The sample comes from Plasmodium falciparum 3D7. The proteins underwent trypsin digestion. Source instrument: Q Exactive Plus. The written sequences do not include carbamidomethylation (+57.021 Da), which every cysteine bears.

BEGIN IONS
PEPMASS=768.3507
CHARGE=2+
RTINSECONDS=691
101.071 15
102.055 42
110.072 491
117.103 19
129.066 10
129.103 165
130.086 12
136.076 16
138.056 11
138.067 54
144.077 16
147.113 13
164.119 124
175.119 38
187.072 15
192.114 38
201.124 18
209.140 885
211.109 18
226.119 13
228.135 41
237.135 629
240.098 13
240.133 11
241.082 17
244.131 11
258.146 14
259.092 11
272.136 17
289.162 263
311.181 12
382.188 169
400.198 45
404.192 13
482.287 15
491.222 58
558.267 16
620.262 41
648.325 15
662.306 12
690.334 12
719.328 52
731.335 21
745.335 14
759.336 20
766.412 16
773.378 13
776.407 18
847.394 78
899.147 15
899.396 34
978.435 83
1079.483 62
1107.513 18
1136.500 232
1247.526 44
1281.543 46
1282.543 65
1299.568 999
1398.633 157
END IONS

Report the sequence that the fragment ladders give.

The precursor at m/z 768.3507, charge 2+, has a neutral mass of 1534.687 Da.

From the C-terminus, the y series, with water plus one proton (19.018) as its origin:
y1 175.119: +156.101 = R
y2 289.162: +114.043 = N
y3 404.192: +115.030 = D
y4 491.222: +87.030 = S
y5 620.262: +129.040 = E
y6 719.328: +99.066 = V
y7 847.394: +128.066 = Q
y8 978.435: +131.041 = M
y9 1079.483: +101.048 = T
y10 1136.500: +57.017 = G
y11 1299.568: +163.068 = Y
y12 1398.633: +99.065 = V
MH+ - last y ion: 137.06 = H

For the b series, read from the N-terminus and start from a proton (1.007):
b2 237.135: +236.128 = a mass that would fit H + V
b3 400.198: +163.063 = Y
b5 558.267: +158.069 = a mass that would fit A + S, or G + T
b? 1247.526: +689.259 = residues not identified by this step
Taking water and the last b ion from MH+ leaves 270.16 = a mass that would fit N + R

The spectrum is assigned to HVYGTMQVESDNR, calculated mass 1534.683 Da.

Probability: 0.99
Fragment annotation:
1299.57: y11
209.14: a2
237.14: b2
110.07: immonium H
289.16: y2
1136.50: y10
382.19: b3-18
1398.63: y12
978.44: y8
847.39: y7
1282.54: y11-17
1079.48: y9
491.22: y4
719.33: y6
1281.54: y11-18
400.20: b3
1247.53: b11
102.06: immonium E
228.14: int QV
620.26: y5
175.12: y1
272.14: y2-17
558.27: b5
136.08: immonium Y
101.07: immonium Q
404.19: y3